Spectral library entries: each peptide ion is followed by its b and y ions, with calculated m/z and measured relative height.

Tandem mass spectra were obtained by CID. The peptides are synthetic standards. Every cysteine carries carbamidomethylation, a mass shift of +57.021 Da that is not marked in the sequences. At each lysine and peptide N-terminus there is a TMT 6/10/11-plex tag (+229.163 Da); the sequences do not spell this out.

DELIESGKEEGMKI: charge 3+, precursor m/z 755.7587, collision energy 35
BEGIN PEAKS
345.197 ... 31 (b1)
474.240 ... 36 (b2)
489.360 ... 13 (y2)
587.324 ... 37 (b3)
620.400 ... 11 (y3)
646.886 ... 19 (y7²⁺)
665.885 ... 18 (b8²⁺)
675.397 ... 33 (y8²⁺)
677.422 ... 48 (y4)
700.408 ... 39 (b4)
718.913 ... 100 (y9²⁺)
730.406 ... 49 (b9²⁺)
783.434 ... 41 (y10²⁺)
794.927 ... 59 (b10²⁺)
806.464 ... 21 (y5)
823.438 ... 17 (b11²⁺)
829.450 ... 42 (b5)
839.976 ... 48 (y11²⁺)
888.958 ... 11 (b12²⁺)
896.518 ... 66 (y12²⁺)
916.482 ... 12 (b6)
935.507 ... 19 (y6)
961.039 ... 28 (y13²⁺)
973.504 ... 4 (b7)
1067.587 ... 1 (b13²⁺)
1330.762 ... 1 (b8)
1349.786 ... 2 (y8)
1436.818 ... 3 (y9)
1459.804 ... 1 (b9)
1565.861 ... 2 (y10)
1588.847 ... 2 (b10)
END PEAKS

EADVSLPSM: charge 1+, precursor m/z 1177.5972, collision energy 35
BEGIN PEAKS
359.213 ... 3 (b1)
430.250 ... 4 (b2)
545.277 ... 46 (b3)
644.345 ... 26 (b4)
731.377 ... 60 (b5)
819.392 ... 1 (y8)
844.461 ... 100 (b6)
941.514 ... 5 (b7)
1028.546 ... 15 (b8)
END PEAKS

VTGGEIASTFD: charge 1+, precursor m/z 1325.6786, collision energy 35
BEGIN PEAKS
430.286 ... 8 (b2)
469.193 ... 2 (y4)
487.308 ... 10 (b3)
544.329 ... 14 (b4)
673.372 ... 100 (b5)
786.456 ... 70 (b6)
839.378 ... 4 (y8)
857.493 ... 70 (b7)
944.525 ... 29 (b8)
997.447 ... 1 (y10)
1045.573 ... 16 (b9)
1192.641 ... 5 (b10)
END PEAKS

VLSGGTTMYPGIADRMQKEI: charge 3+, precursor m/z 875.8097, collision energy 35
BEGIN PEAKS
329.239 ... 17 (b1)
439.254 ... 1 (y5²⁺)
442.323 ... 18 (b2)
517.305 ... 47 (y6²⁺)
529.355 ... 9 (b3)
574.818 ... 5 (y7²⁺)
586.376 ... 11 (b4)
610.337 ... 5 (y8²⁺)
618.402 ... 13 (y3)
643.398 ... 7 (b5)
666.879 ... 2 (y9²⁺)
695.390 ... 5 (y10²⁺)
743.916 ... 24 (y11²⁺)
744.445 ... 30 (b6)
746.461 ... 8 (y4)
825.448 ... 56 (y12²⁺)
845.493 ... 28 (b7)
877.501 ... 2 (y5)
890.968 ... 3 (y13²⁺)
940.484 ... 2 (b16²⁺)
941.492 ... 10 (y14²⁺)
976.534 ... 26 (b8)
992.016 ... 3 (y15²⁺)
1004.513 ... 5 (b17²⁺)
1020.526 ... 8 (y16²⁺)
1033.603 ... 9 (y6)
1049.037 ... 24 (y17²⁺)
1092.553 ... 60 (y18²⁺)
1139.597 ... 25 (b9)
1149.095 ... 100 (y19²⁺)
1183.142 ... 1 (b18²⁺)
1219.667 ... 7 (y8)
1236.650 ... 51 (b10)
1293.671 ... 5 (b11)
1332.751 ... 1 (y9)
1389.772 ... 3 (y10)
1406.755 ... 2 (b12)
1477.792 ... 1 (b13)
1486.825 ... 15 (y11)
1592.819 ... 22 (b14)
END PEAKS